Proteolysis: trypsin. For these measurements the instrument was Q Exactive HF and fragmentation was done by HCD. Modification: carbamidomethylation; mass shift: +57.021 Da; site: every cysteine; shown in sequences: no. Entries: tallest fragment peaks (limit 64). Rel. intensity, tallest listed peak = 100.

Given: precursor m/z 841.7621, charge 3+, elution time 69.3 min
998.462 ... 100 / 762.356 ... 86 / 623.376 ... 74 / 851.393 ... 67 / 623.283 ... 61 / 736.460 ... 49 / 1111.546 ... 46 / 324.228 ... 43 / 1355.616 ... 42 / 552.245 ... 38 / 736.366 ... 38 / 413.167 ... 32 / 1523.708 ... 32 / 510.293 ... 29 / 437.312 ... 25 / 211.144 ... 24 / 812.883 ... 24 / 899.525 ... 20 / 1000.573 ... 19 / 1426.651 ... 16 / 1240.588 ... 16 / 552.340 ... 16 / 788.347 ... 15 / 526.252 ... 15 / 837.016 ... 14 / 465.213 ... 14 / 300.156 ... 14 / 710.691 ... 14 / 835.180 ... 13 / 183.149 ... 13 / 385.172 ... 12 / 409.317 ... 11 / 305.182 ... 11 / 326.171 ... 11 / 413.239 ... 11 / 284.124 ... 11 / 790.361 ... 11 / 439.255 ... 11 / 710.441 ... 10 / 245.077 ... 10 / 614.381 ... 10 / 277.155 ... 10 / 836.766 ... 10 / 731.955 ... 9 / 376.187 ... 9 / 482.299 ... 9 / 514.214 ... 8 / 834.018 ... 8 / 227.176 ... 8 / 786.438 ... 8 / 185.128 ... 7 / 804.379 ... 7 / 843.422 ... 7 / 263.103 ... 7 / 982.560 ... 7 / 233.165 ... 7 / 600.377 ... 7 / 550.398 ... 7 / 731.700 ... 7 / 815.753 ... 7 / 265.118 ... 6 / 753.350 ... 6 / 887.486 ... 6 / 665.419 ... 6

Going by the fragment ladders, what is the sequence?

Precursor record: m/z 841.7621 | charge 3+ | neutral mass 2522.264 Da.

y series from the C-terminal end, starting value H2O + H+ (19.018):
y ion 305.182: +286.164 = a gap of unknown composition
y ion 465.213: +160.031 = C(+57.02)
y ion 552.245: +87.032 = S
y ion 623.283: +71.038 = A
y ion 736.366: +113.083 = L/I
y ion 851.393: +115.027 = D
y ion 998.462: +147.069 = F
y ion 1111.546: +113.084 = L/I
y ion 1240.588: +129.042 = E
y ion 1355.616: +115.028 = perhaps D
y ion 1426.651: +71.035 = A
y ion 1523.708: +97.057 = P
Intact peptide (MH+) less the final y ion: 999.56 = a gap of unknown composition

Starting from a proton (1.007), the b series reads from the N-terminus:
b2 185.128: +184.121 = a gap that could be A + L/I
b3 300.156: +115.028 = D
b5 510.293: +210.137 = a gap that could be L/I + P
b6 623.376: +113.083 = L/I
b7 736.460: +113.084 = L/I
b8 899.525: +163.065 = Y
b9 1000.573: +101.048 = T

Together the steps give (184.121 Da)D(210.137 Da)LLYTPA(115.028 Da)ELFDLASC(286.164 Da), with each open stretch written as its mass. Read L as L or I.

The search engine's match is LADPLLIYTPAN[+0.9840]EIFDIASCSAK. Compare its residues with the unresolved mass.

184.121 Da is LA, whose residues add up to 184.121.
210.137 Da is PL, whose residues add up to 210.137.
115.028 Da is N[+0.9840], whose residues add up to 115.027.
286.164 Da is SAK, whose residues add up to 286.164.
Whole peptide: calculated 2522.261 Da, measured 2522.264.

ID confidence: firm
Annotation: 183.149 -> internal-PL-CO, 185.128 -> b2, 211.144 -> internal-PL, 227.176 -> internal-LL, 245.077 -> internal-N[+0.9840]E, 263.103 -> internal-FD, 265.118 -> internal-YT, 277.155 -> internal-IY, 284.124 -> internal-ADP, 300.156 -> b3, 305.182 -> y3, 324.228 -> internal-PLL, 326.171 -> internal-DPL, 376.187 -> internal-IFD, 385.172 -> internal-TPAN[+0.9840], 413.167 -> internal-PAN[+0.9840]E, 437.312 -> internal-PLLI, 439.255 -> internal-DPLL, 465.213 -> y4, 482.299 -> a5, 510.293 -> b5, 526.252 -> internal-PAN[+0.9840]EI, 552.245 -> y5, 600.377 -> internal-PLLIY, 623.283 -> y6, 623.376 -> b6, 736.366 -> y7, 736.460 -> b7, 753.350 -> y14-H2O 2+, 762.356 -> y14 2+, 812.883 -> y15 2+, 851.393 -> y8, 899.525 -> b8, 982.560 -> b9-H2O, 998.462 -> y9, 1000.573 -> b9, 1111.546 -> y10, 1240.588 -> y11, 1355.616 -> y12, 1426.651 -> y13, 1523.708 -> y14